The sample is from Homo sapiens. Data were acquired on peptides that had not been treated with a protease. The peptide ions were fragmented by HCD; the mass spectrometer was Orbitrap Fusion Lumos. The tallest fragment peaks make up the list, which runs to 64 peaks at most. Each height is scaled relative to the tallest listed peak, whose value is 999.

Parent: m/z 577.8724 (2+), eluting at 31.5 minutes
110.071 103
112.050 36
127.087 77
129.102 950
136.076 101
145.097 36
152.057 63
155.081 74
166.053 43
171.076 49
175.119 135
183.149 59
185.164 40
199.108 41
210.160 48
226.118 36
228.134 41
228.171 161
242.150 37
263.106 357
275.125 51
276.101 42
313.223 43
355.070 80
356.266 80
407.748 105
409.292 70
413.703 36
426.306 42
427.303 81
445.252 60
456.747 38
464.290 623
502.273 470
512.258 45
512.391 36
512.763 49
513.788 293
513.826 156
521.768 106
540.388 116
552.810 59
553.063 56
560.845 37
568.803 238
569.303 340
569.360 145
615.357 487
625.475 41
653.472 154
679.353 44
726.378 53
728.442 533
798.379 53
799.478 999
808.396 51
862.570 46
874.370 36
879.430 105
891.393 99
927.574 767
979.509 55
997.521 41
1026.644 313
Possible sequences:
- KVKALLGGNVR (confidence 0.99)
Modified residues: none; Formula: C51H95N17O13; Calculated monoisotopic mass: 1153.7295 Da; Precursor mass error: +0.6 ppm; Source protein: Long-chain-fatty-acid--CoA ligase 4 (ACSL4, O60488); Organism: Homo sapiens; Order taken from the database: G8-V10
Peak annotations:
y1+ 175.119
b2-H2O+ 210.160
internal LGG 228.134
b2+ 228.171
internal KAL 313.223
b3+ 356.266
b4-H2O+ 409.292
internal KALL 426.306
b4+ 427.303
y4+ 445.252
y9++ 464.290
y5+ 502.273
a5+ 512.391
y10++ 513.826
b5+ 540.388
prec-NH3++ 569.360
y6+ 615.357
a6+ 625.475
b6+ 653.472
y7+ 728.442
y8+ 799.478
y9+ 927.574
y10+ 1026.644